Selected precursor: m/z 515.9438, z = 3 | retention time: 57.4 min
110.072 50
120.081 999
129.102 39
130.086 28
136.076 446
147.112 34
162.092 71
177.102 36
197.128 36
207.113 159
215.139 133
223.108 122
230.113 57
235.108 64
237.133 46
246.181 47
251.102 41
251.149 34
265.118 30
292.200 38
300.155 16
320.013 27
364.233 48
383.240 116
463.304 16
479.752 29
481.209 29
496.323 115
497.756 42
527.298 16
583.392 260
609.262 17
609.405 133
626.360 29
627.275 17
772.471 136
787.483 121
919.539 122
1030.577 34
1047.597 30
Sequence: FSYTQFYLLHVK (almost certain)
Modifications: none; Chemical formula: C77H108N16O18; Calculated mass: 1544.8028 Da; Mass error: +4.4 ppm; Bonds covered: 9 of 11; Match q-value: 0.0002; Measured neutral mass: 1544.810 Da; Residues whose order the peaks leave open: F1-S2, Y3-T4
Peaks accounted for: imm. F at 120.08, imm. Y at 136.08, a2+ at 207.11, y6+ at 772.47, y5+ at 609.41, y7+ at 919.54, internal-SY-CO at 223.11, y3+ at 383.24, y4+ at 496.32, b2+ at 235.11, internal-TQ at 230.11, imm. H at 110.07, internal-LLH at 364.23, y2+ at 246.18, internal-HV at 237.13, internal-SY at 251.10, y1-H2O+ at 129.10, y8-NH3+ at 1030.58, internal-LH at 251.15, y1+ at 147.11, internal-YT at 265.12, y8+ at 1047.60, b4-H2O+ at 481.21, y1-NH3+ at 130.09, b5+ at 627.28, b5-H2O+ at 609.26, internal-LLHV at 463.30, internal-YLLH at 527.30

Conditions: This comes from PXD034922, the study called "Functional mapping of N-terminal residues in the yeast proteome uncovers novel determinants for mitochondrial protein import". Organism of origin: Saccharomyces cerevisiae. Protease used: trypsin. For these measurements the instrument was Q Exactive and fragmentation was done by HCD.